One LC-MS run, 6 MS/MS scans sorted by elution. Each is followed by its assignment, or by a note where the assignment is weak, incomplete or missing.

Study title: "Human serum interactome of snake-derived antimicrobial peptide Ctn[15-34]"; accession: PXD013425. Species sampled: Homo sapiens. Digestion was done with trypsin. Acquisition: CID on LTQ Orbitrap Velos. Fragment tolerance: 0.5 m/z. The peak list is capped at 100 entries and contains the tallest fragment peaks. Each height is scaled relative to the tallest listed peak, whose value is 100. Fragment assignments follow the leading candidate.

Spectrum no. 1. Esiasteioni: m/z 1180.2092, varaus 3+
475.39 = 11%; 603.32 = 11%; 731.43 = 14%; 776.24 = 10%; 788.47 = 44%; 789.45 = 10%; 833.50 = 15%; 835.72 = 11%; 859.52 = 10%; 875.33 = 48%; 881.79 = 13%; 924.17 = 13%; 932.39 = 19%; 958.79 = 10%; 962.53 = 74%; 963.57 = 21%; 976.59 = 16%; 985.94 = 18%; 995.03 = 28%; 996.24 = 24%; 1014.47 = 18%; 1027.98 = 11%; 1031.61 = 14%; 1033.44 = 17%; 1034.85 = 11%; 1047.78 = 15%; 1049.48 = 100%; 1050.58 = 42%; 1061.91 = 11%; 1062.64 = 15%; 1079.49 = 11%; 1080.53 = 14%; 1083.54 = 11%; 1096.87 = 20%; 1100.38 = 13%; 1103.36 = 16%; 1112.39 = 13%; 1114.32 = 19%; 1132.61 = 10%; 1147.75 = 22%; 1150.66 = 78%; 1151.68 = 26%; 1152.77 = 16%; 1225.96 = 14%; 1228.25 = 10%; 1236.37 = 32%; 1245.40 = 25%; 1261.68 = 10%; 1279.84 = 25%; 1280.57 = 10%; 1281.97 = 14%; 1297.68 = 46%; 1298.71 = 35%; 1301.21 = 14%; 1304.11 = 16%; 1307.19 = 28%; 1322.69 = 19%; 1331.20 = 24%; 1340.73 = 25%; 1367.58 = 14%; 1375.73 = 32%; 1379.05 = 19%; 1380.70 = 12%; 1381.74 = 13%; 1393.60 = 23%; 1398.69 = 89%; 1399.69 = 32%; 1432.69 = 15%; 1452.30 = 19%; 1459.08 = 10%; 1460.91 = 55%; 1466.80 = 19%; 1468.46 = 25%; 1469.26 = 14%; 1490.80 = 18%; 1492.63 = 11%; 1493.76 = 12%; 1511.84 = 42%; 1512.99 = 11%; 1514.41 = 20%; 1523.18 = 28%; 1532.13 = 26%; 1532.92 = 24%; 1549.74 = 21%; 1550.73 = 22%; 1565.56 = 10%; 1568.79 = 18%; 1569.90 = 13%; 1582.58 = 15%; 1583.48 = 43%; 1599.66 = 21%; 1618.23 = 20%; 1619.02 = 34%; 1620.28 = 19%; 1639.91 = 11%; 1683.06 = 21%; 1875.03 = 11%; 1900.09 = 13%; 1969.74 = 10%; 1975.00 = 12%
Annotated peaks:
y4+	475.39
y5+ +Q	603.32
y6+ +Q	731.43
y7+ +G	788.47
y9+ +SS	962.53
y10+ +S	1049.48
y11+ +T	1150.66
y12+ +F	1297.68
y13+ +T	1398.69
y14+ +L	1511.84
y15+ +G	1568.79
y16+ +A	1639.91
y19++ +FSD	995.03
y29++	1460.91
y32+++ +GC[+57.0215]T	1080.53
b9+	859.52
b13+	1322.69
b14+ +A	1393.60
b16+ +GV	1549.74
b25++	1245.40
b28++ +SSS	1375.73
b30++ +GQ	1468.46
b33++ +QTA	1618.23
y11-H2O+	1132.61
y13-H2O+	1380.70
y13-NH3+	1381.74
y14-H2O+	1493.76
b15-H2O+	1432.69
b20-H2O++	976.59
b25-H2O++	1236.37
y7+ M+1	789.45
y9+ M+1	963.57
y10+ M+1	1050.58
y11+ M+1	1151.68
y12+ M+1	1298.71
y13+ M+1	1399.69
y14+ M+1	1512.99
y15+ M+1	1569.90
Top candidate: ADIGC[+57.0215]TPGSGKDYAGVFSDAGLTFTSSSGQQTAQR as its M+1 isotope
Conf.: 0.75

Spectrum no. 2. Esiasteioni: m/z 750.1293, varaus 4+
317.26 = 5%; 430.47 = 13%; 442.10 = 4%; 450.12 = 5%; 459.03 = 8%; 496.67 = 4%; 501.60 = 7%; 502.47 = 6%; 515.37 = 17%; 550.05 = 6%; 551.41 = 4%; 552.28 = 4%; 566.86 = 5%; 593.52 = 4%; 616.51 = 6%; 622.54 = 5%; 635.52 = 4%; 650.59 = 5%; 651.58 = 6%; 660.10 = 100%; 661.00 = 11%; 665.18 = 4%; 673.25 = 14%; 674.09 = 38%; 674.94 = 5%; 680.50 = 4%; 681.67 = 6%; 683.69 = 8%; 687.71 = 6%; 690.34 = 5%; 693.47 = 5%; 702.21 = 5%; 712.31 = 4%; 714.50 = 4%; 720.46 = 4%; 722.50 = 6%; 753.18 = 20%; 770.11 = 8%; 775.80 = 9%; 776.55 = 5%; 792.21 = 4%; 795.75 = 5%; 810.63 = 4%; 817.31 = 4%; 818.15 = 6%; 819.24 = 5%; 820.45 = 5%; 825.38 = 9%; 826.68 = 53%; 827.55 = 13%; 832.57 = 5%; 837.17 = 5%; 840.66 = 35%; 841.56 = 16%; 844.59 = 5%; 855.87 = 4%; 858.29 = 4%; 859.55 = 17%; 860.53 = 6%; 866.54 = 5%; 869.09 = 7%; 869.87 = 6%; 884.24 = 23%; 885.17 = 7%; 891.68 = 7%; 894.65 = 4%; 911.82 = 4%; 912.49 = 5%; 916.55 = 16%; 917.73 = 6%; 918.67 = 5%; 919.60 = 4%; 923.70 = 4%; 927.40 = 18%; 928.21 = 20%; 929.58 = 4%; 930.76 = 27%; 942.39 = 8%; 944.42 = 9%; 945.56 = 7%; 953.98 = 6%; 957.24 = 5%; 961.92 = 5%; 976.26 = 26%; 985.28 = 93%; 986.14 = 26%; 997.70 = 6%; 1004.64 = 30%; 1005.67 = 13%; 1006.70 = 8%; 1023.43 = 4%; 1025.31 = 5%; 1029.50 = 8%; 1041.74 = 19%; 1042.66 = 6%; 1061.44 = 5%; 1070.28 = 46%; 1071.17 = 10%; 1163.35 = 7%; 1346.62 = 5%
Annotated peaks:
y3+ +IGK	317.26
y5+ +YI	593.52
y6+ +S	680.50
y9+ +PNL	1004.64
y12++ +GEK	660.10
y13++ +W	753.18
y14++ +F	826.68
y15++ +D	884.24
y16++ +S	927.40
y17++ +S[+27.9949]	985.28
y18++ +L	1041.74
y19++ +G	1070.28
y20++ +W	1163.35
y20+++	775.80
b6+	859.55
b7+ +G	916.55
b7++	459.03
b8+ +L	1029.50
b8++	515.37
b11+ +S[+27.9949]SD	1346.62
b11++	674.09
b13++ +FW	840.66
b14++ +G	869.09
b16++ +EK	997.70
y17-H2O++	976.26
y4+ or b6++	430.47
b6+ M+1	860.53
b7+ M+1	917.73
y9+ M+1	1005.67
Top candidate: KHYLMWGLS[+27.9949]SDFWGEKPNLSYIIGK
Conf.: 0.80
Competing matches: KHYLMWGLSS[+27.9949]DFWGEKPNLSYIIGK (0.10)

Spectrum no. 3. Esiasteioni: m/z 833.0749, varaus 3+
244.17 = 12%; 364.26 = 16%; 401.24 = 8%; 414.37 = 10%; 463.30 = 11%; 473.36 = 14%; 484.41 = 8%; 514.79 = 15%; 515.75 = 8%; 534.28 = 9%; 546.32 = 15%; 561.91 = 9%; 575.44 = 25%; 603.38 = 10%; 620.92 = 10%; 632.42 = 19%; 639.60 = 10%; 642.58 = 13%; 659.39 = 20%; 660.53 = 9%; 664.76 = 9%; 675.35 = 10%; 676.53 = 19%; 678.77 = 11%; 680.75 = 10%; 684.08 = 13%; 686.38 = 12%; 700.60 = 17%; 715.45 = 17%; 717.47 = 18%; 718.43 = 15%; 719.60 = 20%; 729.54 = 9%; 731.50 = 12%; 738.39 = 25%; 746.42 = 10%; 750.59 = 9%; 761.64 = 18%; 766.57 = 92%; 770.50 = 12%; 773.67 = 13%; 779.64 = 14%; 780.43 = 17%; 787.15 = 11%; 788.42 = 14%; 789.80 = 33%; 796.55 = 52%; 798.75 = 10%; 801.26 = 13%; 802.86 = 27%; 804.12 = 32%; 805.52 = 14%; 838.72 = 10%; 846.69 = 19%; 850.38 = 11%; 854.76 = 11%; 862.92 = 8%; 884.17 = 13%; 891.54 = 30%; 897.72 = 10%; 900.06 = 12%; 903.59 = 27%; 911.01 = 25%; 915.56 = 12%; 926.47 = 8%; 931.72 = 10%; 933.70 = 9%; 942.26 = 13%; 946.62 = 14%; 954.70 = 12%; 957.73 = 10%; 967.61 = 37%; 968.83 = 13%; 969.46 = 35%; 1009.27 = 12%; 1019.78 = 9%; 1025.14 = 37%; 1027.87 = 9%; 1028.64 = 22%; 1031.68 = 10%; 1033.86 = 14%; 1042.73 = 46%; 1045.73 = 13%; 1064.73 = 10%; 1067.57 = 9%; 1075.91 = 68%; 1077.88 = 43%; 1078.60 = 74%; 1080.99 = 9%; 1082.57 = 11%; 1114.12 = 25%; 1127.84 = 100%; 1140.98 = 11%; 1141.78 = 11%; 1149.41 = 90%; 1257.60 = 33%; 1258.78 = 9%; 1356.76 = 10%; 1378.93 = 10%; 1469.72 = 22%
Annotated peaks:
y2+ +PK	244.17
y4+ +AV	414.37
y6+ +AF	632.42
y7+ +V	731.50
y8+ +C[+57.0215]	891.54
y9+ +H	1028.64
y10+ +L	1141.78
y11++ +V	620.92
y15++	846.69
y16++ +E	911.01
y17++ +L	967.61
y18++ +D	1025.14
y19++ +T	1075.91
y20++ +F	1149.41
y20+++	766.57
b11+	1257.60
b14++ +VLH	804.12
b15++ +C[+57.0215]	884.17
b16++ +V	933.70
b18++ +AF	1042.73
b19++ +A	1077.88
b20++ +V	1127.84
b5-H2O+	546.32
b6-H2O+	659.39
b7-H2O+	788.42
y9++ or b9++	514.79
b12++ or y12++	678.77
b13+ or y13+	1469.72
b6-H2O+ M+1	660.53
b11+ M+1	1258.78
Top candidate: SLFTDLEAENDVLHC[+57.0215]VAFAVPK, carrying a sodium ion in place of a proton (+21.982 Da) at an undetermined site
Conf.: 0.90

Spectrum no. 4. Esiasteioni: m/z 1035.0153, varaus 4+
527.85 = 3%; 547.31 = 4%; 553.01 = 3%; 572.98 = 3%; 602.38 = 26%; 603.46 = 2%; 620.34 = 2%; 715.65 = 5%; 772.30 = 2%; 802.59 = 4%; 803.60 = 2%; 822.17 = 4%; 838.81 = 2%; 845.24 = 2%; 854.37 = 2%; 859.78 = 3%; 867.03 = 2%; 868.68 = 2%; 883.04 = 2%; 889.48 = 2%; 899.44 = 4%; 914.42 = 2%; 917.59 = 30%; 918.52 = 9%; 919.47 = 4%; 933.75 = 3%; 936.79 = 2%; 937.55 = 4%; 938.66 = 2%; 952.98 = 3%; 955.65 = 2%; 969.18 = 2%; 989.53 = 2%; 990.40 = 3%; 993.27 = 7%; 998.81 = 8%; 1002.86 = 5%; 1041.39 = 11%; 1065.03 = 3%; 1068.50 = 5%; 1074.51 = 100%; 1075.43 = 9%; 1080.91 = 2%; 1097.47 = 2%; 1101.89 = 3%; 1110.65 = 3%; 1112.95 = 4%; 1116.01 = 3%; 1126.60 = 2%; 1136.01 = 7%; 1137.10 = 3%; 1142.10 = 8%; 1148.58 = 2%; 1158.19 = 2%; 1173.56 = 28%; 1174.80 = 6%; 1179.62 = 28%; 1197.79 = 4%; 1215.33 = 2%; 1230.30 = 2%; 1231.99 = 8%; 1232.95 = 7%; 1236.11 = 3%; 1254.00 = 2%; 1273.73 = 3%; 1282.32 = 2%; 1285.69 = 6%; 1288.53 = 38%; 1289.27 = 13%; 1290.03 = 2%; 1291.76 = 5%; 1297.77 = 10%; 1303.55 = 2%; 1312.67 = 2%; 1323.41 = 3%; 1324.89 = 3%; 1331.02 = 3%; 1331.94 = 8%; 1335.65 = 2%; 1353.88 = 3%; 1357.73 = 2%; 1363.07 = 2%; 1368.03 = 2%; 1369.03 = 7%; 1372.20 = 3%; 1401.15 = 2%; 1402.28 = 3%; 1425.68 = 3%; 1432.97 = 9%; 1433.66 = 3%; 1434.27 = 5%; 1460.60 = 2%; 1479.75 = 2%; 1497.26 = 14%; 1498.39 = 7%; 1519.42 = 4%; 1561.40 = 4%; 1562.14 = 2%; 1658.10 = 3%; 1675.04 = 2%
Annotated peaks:
y6+	602.38
y8+ +SL	802.59
y9+ +N[+0.9840]	917.59
y12+ +EQV	1273.73
b22++	1231.99
b23++ +I	1288.53
b25++ +C[+57.0215]E	1432.97
b26++ +E	1497.26
b27+++ +Q	1041.39
b31+++	1179.62
b19++ or b28+++	1074.51
y35-H2O+++ or b35+++	1297.77
y6+ M+1	603.46
y8+ M+1	803.60
y9+ M+1	918.52
Top candidate: NNNEKDM[+15.9949]ALTAFVLISLQEAKDIC[+57.0215]EEQVN[+0.9840]SLPGSITK
Conf.: 0.85
Intensity explained: 48%
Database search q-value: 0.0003

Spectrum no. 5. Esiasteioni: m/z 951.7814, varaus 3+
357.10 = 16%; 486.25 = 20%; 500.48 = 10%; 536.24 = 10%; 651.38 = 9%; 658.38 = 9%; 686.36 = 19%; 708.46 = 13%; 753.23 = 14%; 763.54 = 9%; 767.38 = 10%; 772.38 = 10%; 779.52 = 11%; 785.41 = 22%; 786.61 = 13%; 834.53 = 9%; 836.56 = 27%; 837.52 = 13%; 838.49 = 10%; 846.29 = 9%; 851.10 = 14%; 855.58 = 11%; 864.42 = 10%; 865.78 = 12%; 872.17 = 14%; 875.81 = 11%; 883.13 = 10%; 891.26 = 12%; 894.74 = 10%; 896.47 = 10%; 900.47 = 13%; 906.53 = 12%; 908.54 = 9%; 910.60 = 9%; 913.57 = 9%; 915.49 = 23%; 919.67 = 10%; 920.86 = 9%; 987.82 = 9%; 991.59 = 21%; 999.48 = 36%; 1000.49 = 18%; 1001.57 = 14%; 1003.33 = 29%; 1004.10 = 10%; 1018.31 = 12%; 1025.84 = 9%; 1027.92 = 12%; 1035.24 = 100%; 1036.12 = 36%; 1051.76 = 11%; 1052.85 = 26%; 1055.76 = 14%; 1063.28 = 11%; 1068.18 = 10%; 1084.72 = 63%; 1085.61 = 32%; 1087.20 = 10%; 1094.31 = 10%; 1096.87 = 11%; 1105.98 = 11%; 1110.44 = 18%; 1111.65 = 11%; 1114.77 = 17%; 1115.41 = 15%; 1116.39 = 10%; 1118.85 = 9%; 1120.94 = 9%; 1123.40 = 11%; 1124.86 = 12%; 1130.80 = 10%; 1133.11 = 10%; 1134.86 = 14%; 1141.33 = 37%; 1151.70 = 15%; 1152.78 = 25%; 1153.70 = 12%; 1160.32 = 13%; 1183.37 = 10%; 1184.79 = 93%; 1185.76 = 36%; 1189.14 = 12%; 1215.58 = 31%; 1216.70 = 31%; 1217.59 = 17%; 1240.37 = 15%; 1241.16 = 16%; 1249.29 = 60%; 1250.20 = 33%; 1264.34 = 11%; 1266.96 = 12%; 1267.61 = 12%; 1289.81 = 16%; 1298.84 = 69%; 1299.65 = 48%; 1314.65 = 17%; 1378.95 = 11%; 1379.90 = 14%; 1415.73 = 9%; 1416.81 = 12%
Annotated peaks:
y4+	536.24
y5+ +D	651.38
y6+ +K	779.52
y7+ +G	836.56
y8+ +Y	999.48
y10+ +TD	1215.58
y11+ +V	1314.65
y12+ +T	1415.73
y12++	708.46
y13++ +Q	772.38
y16++ +QYF	991.59
y17++ +S	1035.24
y18++ +V	1084.72
y19++ +L	1141.33
y20++ +S	1184.79
y21++ +E	1249.29
y22++ +V	1298.84
y23++ +C[+57.0215]	1378.95
b3+ +PC[+57.0215]V	357.10
b4+ +E	486.25
b6+ +SL	686.36
b7+ +V	785.41
b7-H2O+	767.38
b22++ or y22-H2O++	1289.81
b7+ M+1	786.61
y7+ M+1	837.52
Top candidate: PC[+57.0215]VESLVSQYFQTVTDYGKDLM[+15.9949]EK
Conf.: 0.99
Intensity explained: 42%
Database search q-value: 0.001
Specificity: one end was not made by the enzyme

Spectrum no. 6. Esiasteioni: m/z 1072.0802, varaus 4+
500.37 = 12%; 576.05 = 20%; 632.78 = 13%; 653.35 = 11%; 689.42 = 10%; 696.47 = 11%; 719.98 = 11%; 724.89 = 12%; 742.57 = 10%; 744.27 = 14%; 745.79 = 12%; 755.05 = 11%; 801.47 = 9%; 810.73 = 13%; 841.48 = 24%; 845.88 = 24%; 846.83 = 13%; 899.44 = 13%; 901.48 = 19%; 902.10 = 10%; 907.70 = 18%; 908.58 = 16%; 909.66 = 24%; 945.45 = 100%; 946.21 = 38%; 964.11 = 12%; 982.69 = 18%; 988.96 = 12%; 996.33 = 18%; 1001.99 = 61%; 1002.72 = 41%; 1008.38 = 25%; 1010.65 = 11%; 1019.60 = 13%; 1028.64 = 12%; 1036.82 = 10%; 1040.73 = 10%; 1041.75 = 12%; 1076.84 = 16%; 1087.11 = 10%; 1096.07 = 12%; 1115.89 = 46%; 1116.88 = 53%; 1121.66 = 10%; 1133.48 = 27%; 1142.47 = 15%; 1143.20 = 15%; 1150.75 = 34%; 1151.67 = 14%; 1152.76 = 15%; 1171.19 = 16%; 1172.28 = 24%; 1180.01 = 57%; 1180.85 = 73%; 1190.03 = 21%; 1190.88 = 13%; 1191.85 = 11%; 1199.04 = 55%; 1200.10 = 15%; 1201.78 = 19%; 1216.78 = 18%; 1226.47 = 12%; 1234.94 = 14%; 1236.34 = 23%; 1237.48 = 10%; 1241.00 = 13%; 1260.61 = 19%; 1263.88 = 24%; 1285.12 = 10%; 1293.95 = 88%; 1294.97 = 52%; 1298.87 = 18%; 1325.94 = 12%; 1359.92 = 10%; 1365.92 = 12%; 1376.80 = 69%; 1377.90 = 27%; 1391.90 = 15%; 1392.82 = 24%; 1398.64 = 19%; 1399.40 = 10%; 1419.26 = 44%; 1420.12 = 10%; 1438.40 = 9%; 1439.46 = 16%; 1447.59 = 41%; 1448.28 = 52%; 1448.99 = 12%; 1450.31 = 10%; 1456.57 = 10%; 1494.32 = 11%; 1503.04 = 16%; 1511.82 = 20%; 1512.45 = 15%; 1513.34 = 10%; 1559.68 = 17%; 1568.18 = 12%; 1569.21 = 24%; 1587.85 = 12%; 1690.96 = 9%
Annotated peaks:
y8+	982.69
y12+	1376.80
y13++ +L	745.79
y17++	945.45
y18++ +L	1001.99
y20++ +DL	1115.89
y21++ +Q[+0.9840]	1180.01
y25++	1419.26
y26++ +G	1447.59
y27++ +Q	1511.82
y30+++ +LVL	1116.88
b10+	1150.75
b10++	576.05
b11+ +L	1263.88
b12+ +Q	1391.90
b13+ +G	1448.99
b16++ +SYD	907.70
b17++ +L	964.11
b18++ +Q[+0.9840]	1028.64
b21++ +DLL	1199.04
b22++ +A	1234.94
b23++ +Q	1298.87
y12-NH3+	1359.92
b10+ M+1	1151.67
y12+ M+1	1377.90
Top candidate: TIHLTM[+15.9949]PQLVLQGSYDLQ[+0.9840]DLLAQAELPAILHTELNLQK
Conf.: 0.45
Competing matches: TIHLTM[+15.9949]PQLVLQGSYDLQDLLAQ[+0.9840]AELPAILHTELNLQK (0.15); TIHLTM[+15.9949]PQLVLQGSYDLQDLLAQAELPAILHTELN[+0.9840]LQK (0.10); TIHLTM[+15.9949]PQLVLQGSYDLQDLLAQAELPAILHTELNLQK as its M+1 isotope (0.10)